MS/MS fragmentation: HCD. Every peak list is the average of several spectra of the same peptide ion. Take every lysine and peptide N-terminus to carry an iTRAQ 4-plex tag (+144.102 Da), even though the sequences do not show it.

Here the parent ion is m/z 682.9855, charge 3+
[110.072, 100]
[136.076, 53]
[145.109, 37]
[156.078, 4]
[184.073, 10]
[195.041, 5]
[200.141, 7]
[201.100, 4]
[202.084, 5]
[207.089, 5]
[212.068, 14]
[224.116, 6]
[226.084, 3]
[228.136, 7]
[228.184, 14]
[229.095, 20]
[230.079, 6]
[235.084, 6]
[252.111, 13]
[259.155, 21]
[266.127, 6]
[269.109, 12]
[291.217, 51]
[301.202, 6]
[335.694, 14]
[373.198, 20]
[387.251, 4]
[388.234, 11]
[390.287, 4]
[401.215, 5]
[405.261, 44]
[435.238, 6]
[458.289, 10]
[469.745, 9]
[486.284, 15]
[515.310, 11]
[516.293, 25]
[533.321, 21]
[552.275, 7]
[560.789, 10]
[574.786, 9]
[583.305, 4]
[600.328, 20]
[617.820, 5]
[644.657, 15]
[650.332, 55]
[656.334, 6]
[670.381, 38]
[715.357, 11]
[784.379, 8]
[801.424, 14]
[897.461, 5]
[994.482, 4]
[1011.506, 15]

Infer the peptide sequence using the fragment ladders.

For precursor m/z 682.9855 and charge 3+: neutral mass 2045.935 Da.

y series, C-terminal end first, starting from the mass of water plus a proton (19.018):
y1 291.217: +272.199 = K(+144.10)
y2 405.261: +114.044 = N
y3 533.321: +128.060 = Q
y4 670.381: +137.060 = H
y5 801.424: +131.043 = M
Spacing between the final y ion and MH+: 1245.52 = a gap that this step does not resolve

Take a proton (1.007) as the start and read the b series from the N-terminus:
b1 259.155: +258.148 = N with the terminal +144.10
b2 373.198: +114.043 = N
b3 486.284: +113.086 = L/I
b4 600.328: +114.044 = N
b5 715.357: +115.029 = D

Across the two ladders, b 715.357 to the complement of y 801.424: 531.17 = a gap that this step does not resolve

These singly charged ions give only part of the sequence: NNLND[531.17]MHQNK. Leu and Ile weigh the same, so both are written L.

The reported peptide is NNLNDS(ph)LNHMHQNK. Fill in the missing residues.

- S(ph)LNH: calculated 531.184, observed 531.17
Whole peptide: calculated 2045.935 Da, measured 2045.935.

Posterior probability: 0.99
Ion assignments: 110.07 -> imm. H | 145.11 -> tag ion | 200.14 -> int. NL-CO | 202.08 -> int. ND-CO | 224.12 -> int. NH-CO | 228.14 -> int. NL | 230.08 -> int. ND | 252.11 -> int. NH | 259.16 -> b1 | 266.13 -> int. HQ | 269.11 -> int. HM | 291.22 -> y1 | 335.69 -> y4²⁺ | 373.20 -> b2 | 387.25 -> y2-H2O | 388.23 -> y2-NH3 | 401.22 -> y5²⁺ | 405.26 -> y2 | 458.29 -> a3 | 469.75 -> y6²⁺ | 486.28 -> b3 | 515.31 -> y3-H2O | 516.29 -> y3-NH3 | 533.32 -> y3 | 574.79 -> b9-H3PO4²⁺ | 583.31 -> y8²⁺ | 600.33 -> b4 | 617.82 -> y9-H3PO4²⁺ | 650.33 -> p-H3PO4³⁺ | 670.38 -> y4 | 715.36 -> b5 | 784.38 -> b6-H3PO4 | 801.42 -> y5 | 897.46 -> b7-H3PO4 | 1011.51 -> b8-H3PO4